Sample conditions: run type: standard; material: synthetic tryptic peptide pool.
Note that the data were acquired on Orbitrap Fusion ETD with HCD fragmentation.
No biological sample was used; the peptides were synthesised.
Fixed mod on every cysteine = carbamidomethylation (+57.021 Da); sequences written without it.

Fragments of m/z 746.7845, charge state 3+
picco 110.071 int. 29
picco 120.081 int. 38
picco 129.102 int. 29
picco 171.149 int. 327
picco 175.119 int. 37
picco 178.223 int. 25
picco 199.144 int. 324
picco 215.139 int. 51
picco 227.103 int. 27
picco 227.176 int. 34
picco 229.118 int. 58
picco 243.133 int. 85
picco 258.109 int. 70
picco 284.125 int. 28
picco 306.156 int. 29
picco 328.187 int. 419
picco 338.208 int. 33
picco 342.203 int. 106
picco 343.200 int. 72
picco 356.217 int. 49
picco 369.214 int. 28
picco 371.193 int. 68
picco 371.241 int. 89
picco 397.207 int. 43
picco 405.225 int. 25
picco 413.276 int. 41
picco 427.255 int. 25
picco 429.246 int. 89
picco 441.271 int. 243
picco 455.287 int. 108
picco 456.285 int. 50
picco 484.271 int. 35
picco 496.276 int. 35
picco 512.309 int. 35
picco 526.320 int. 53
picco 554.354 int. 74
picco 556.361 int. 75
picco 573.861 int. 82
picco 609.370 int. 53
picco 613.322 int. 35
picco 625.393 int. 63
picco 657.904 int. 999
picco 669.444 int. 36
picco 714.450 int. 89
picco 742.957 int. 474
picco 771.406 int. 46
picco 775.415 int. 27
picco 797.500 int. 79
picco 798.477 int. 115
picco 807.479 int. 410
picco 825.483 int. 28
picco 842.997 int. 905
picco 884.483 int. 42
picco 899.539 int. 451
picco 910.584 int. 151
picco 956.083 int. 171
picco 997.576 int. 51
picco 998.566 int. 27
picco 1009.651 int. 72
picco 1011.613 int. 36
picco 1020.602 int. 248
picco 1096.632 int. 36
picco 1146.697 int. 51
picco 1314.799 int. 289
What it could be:
1. VVELLAEGIPAHVIQLGKPVR - very strong
PTMs: none
Theoretical neutral mass: 2237.3260 Da
Measured neutral mass: 2237.332 Da
Stretches of unproven order: P10-A11, G17-K18, P19-V20
Annotated peaks: y12++ = 657.904, y16++ = 842.997, y14++ = 742.957, y17++ = 899.539, b3 = 328.187, y15++ = 807.479, a2 = 171.149, b2 = 199.144, y12 = 1314.799, y19++ = 1020.602, b4 = 441.271, y18++ = 956.083, y8 = 910.584, y15-H2O++ = 798.477, internal-VELL = 455.287, internal-VEL = 342.203, y13++ = 714.450, y3 = 371.241, internal-EL = 243.133, y10++ = 573.861, y7 = 797.500, y5 = 556.361, b5 = 554.354, y9 = 1009.651, internal-AEG = 258.109, internal-LAEG = 371.193, b6 = 625.393, internal-VE = 229.118, internal-EL-CO = 215.139, internal-VELL M+1 = 456.285, internal-ELL = 356.217, internal-EGIP = 397.207, a4 = 413.276, y1 = 175.119, y6 = 669.444, internal-LL = 227.176, internal-ELL-H2O = 338.208, internal-PAH = 306.156, imm(H) = 110.071, internal-ELLA = 427.255, internal-PAHV = 405.225